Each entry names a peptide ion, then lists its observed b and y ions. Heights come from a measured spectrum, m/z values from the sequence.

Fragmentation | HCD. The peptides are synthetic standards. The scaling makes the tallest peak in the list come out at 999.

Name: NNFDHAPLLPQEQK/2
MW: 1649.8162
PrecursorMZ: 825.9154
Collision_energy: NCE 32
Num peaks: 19
147.113 252 y1
229.093 171 b2
275.171 107 y2
376.162 62 b3
404.214 86 y3
491.188 71 b4
628.247 307 b5
629.325 999 y5
699.284 595 b6
742.409 148 y6
796.337 32 b7
909.421 203 b8
952.546 518 y8
1022.505 433 b9
1023.583 194 y9
1160.642 86 y10
1275.669 57 y11
1376.659 52 b12
1422.738 27 y12

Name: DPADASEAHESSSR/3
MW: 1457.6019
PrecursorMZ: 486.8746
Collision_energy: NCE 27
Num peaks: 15
175.119 93 y1
213.087 340 b2
284.124 203 b3
351.662 147 y6++
387.180 202 y7++
436.215 149 y4
451.702 135 y8++
495.218 303 y9++
530.736 427 y10++
565.258 265 y5
588.250 838 y11++
623.768 999 y12++
672.295 94 y13++
702.317 182 y6
773.354 131 y7

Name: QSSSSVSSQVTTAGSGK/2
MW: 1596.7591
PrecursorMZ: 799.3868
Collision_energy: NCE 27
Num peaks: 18
216.098 891 b2
291.166 154 y3
303.130 280 b3
348.188 396 y4
390.162 261 b4
419.225 218 y5
520.273 217 y6
576.262 139 b6
621.320 518 y7
663.294 170 b7
720.389 268 y8
848.447 205 y9
935.479 800 y10
1022.511 999 y11
1121.580 425 y12
1208.612 415 y13
1295.644 297 y14
1382.676 400 y15

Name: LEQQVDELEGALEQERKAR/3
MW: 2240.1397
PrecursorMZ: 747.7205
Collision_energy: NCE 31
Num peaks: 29
175.119 98 y1
243.134 248 b2
246.156 17 y2
265.680 11 y4++
371.193 136 b3
374.251 33 y3
394.230 27 y6++
458.752 25 y7++
499.251 79 b4
515.294 25 y8++
530.352 34 y4
550.812 23 y9++
579.323 300 y10++
598.320 34 b5
643.844 304 y11++
700.386 320 y12++
713.346 21 b6
764.908 402 y13++
787.453 27 y6
822.421 999 y14++
842.389 7 b7
871.955 695 y15++
916.496 5 y7
935.984 403 y16++
1000.014 266 y17++
1064.535 77 y18++
1157.639 17 y10
1286.681 5 y11
1528.808 5 y13

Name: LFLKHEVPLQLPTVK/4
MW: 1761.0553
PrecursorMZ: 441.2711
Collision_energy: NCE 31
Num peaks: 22
147.113 141 y1
222.644 297 y4++
246.181 224 y2
261.160 158 b2
279.186 18 y5++
322.192 29 b8+++
347.229 155 y3
384.724 19 b6++
434.258 145 b7++
444.282 999 y4
482.784 343 b8++
539.324 373 b14+++
539.326 373 b9++
557.366 176 y5
562.340 17 y10++
603.356 149 b10++
659.898 15 b11++
685.424 34 y6
768.440 69 b6
867.509 335 b7
964.561 20 b8
1077.646 59 b9

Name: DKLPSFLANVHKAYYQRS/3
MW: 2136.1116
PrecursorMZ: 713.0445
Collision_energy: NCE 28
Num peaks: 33
106.050 4 y1
244.129 203 b2
262.151 4 y2
357.213 280 b3
390.210 5 y3
454.266 6 b4
458.238 7 y7++
526.767 11 y8++
541.298 2 b5
553.273 16 y4
576.301 4 y9++
611.833 3 b11++
633.323 12 y10++
668.841 25 y11++
675.880 9 b12++
688.366 5 b6
711.399 5 b13++
716.336 24 y5
725.383 35 y12++
787.373 58 y6
798.918 25 y13++
801.451 3 b7
842.434 64 y14++
890.960 999 y15++
915.468 31 y7
938.491 6 b16++
947.502 136 y16++
986.531 2 b9
1052.527 31 y8
1085.599 3 b10
1151.596 6 y9
1265.639 10 y10
1336.676 7 y11

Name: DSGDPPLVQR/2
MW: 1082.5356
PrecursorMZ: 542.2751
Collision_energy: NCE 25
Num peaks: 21
175.119 13 y1
203.066 158 b2
260.088 52 b3
303.178 41 y2
306.695 16 y5++
355.221 999 y6++
375.115 275 b4
402.246 34 y3
412.735 17 y7++
441.246 7 y8++
472.167 32 b5
484.762 6 y9++
515.330 13 y4
569.220 4 b6
612.383 146 y5
682.304 13 b7
709.436 750 y6
781.373 18 b8
824.462 32 y7
881.484 69 y8
909.431 4 b9

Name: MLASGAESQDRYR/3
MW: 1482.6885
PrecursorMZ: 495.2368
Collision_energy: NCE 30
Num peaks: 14
175.119 38 y1
245.132 109 b2
247.645 11 y3++
316.169 24 b3
338.182 11 y2
403.201 2 b4
412.704 37 y6++
477.225 10 y7++
494.283 50 y3
512.744 14 y8++
541.255 87 y9++
584.771 266 y10++
620.289 999 y11++
676.831 250 y12++

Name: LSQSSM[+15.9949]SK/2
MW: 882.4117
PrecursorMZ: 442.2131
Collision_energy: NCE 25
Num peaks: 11
147.113 54 y1
201.123 443 b2
234.145 91 y2
329.182 21 b3
342.155 327 y6++
381.180 40 y3
385.671 224 y7++
468.212 162 y4
555.244 728 y5
683.303 805 y6
770.335 999 y7

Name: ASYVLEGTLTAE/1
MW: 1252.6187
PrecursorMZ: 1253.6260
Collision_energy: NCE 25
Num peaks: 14
320.145 145 y3
322.140 135 b3
421.208 483 b4
433.229 102 y4
534.292 601 b5
591.298 231 y6
663.335 737 b6
720.341 796 y7
720.356 796 b7
821.404 999 b8
833.425 340 y8
934.488 583 b9
1035.536 756 b10
1106.573 275 b11